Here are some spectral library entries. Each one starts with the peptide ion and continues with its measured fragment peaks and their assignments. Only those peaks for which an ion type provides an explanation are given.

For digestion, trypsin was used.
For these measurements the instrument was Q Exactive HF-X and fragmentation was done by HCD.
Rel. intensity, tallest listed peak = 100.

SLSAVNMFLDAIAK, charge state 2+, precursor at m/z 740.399
120.081 37 imm F
131.081 8 int(SA-28)
147.113 18 y1
159.076 15 int(SA)
173.128 100 a2
201.123 77 b2
218.149 22 y2
229.119 13 int(LD)
258.146 10 int(SAV)
270.145 36 b3-18
288.154 20 b3
300.154 14 int(LDA)
331.236 11 y3
341.181 56 b4-18
359.187 16 b4
402.269 19 y4
517.297 12 y5
630.378 23 y6
777.451 27 y7
908.479 18 y8
1022.531 60 y9
1121.599 24 y10
1279.678 26 y12
ID confidence: 99%

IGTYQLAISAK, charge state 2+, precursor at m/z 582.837
84.045 14 imm Q-17
84.081 36 imm K-17
86.097 100 imm L/I
101.071 9 imm Q
129.102 40 y1-18
130.086 13 y1-17
136.075 29 imm Y
143.118 7 a2
147.113 26 y1
171.113 12 b2
201.123 10 y2-17
244.165 12 a3
272.161 6 b3
305.180 11 y3
489.301 6 y5
602.393 10 y6
730.447 9 y7
893.505 7 y8
1051.581 9 y10
ID confidence: 99%

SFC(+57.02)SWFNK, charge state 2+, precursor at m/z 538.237
84.081 36 imm K-17
120.081 97 imm F
129.102 56 y1-18
130.086 16 y1-17
133.043 37 imm C(cam)
147.113 28 y1
159.092 26 imm W
207.113 100 a2
235.109 14 b2
261.156 20 y2
408.223 17 y3
681.341 15 y5
841.363 16 y6
ID confidence: 99%

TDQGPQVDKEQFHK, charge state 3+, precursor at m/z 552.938
129.102 33 y1-18
130.086 13 y1-17
147.113 27 y1
189.087 63 a2
217.082 58 b2
226.118 27 int(PQ)
244.092 15 int(DQ)
283.139 28 int(QGP)
284.171 26 y2
327.128 12 b3-18
571.283 12 y9-17(2+)
628.324 37 y10(2+)
647.825 27 y11-18(2+)
656.835 100 y11(2+)
688.334 13 y5
711.859 37 y12-18(2+)
712.355 97 y12-17(2+)
720.865 18 y12(2+)
721.372 22 y12(2+)+i
778.378 30 y13(2+)
816.433 16 y6
931.462 30 y7
1030.529 25 y8
ID confidence: 99%

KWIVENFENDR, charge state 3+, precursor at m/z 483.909
102.055 17 imm E
120.081 100 imm F
159.091 19 imm W
175.119 36 y1
404.187 27 y3
428.265 14 b3
515.218 8 y4-18
527.331 13 b4
533.230 25 y4
680.302 8 y5
ID confidence: 99%